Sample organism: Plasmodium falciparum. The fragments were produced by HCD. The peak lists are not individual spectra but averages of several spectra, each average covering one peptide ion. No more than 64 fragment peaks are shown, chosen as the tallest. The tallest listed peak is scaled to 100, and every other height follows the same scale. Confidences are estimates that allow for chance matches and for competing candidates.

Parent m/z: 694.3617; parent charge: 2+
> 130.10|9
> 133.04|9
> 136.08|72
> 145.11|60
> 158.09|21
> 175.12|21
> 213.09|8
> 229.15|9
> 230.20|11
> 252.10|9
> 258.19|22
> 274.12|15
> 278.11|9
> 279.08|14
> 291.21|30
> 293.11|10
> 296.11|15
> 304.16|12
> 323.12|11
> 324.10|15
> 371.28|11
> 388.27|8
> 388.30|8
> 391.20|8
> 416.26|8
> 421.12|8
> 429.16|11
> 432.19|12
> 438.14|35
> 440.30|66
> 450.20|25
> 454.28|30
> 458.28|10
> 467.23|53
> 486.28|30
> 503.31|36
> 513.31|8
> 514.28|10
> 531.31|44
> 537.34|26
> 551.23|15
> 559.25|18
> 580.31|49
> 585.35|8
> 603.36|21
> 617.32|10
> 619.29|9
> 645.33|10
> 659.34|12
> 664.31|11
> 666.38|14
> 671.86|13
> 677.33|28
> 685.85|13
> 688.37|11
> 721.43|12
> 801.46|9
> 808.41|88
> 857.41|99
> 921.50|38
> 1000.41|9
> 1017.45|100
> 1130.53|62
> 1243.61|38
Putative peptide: (+144.10)-LLC(+57.02)YNIYER
Match confidence: high, 99%
Modified residues: an iTRAQ 4-plex tag on the N-terminus and carbamidomethylation on C3; Formula: C60[13C]3H98N15[15N]O17S; Calculated monoisotopic mass: 1386.7088 Da; Bonds covered: 7 of 8
Labelled peaks:
133.04  Imm-C(cam)
136.08  Imm-Y
145.11  tag ion
158.09  y1-NH3
175.12  y1
230.20  a1
258.19  b1
274.12  int LC(+57.02)
278.11  int YN
293.11  int YE
296.11  int C(+57.02)Y-CO
304.16  y2
324.10  int C(+57.02)Y
371.28  b2
391.20  int YNI
438.14  int C(+57.02)YN
450.20  y3-NH3
467.23  y3
503.31  a3
531.31  b3
551.23  int LC(+57.02)YN
580.31  y4
677.33  y5-NH3
685.85  p-NH3^2
808.41  b5
857.41  y6
921.50  b6
1000.41  y7-NH3
1017.45  y7
1130.53  y8